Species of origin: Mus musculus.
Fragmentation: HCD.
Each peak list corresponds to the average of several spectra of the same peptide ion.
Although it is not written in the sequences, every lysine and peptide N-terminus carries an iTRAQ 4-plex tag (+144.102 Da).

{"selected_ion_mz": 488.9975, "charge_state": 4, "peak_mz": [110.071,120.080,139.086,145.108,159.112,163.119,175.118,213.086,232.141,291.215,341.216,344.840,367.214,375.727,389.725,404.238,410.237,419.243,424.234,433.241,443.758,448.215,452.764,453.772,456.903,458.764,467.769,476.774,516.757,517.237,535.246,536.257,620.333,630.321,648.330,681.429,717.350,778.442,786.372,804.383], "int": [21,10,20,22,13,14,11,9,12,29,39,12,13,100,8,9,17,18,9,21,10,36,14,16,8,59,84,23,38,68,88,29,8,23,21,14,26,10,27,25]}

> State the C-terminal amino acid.
K, that is, lysine.

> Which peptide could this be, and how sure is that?
1. SSESLSSVPSS[Phospho]PHRK (98%)

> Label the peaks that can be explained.
mz,ion
375.727,y5-H3PO4^2
535.246,b4
467.769,y7-H3PO4^2
517.237,b4-H2O
341.216,y4^2
516.757,y7^2
448.215,b3
536.257,b4 isotope
291.215,y1
717.350,b6-H2O
804.383,b7-H2O
630.321,b5-H2O
145.108,cleaved tag
648.330,b5
110.071,imm(H)
419.243,y6-H3PO4^2
681.429,y4
232.141,b1
344.840,y7^3
620.333,a5

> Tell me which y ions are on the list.
y1, y4 and y7.

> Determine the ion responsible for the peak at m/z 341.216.
m/z 341.216 is y4^2: the last 4 residues (PHRK), charge 2+.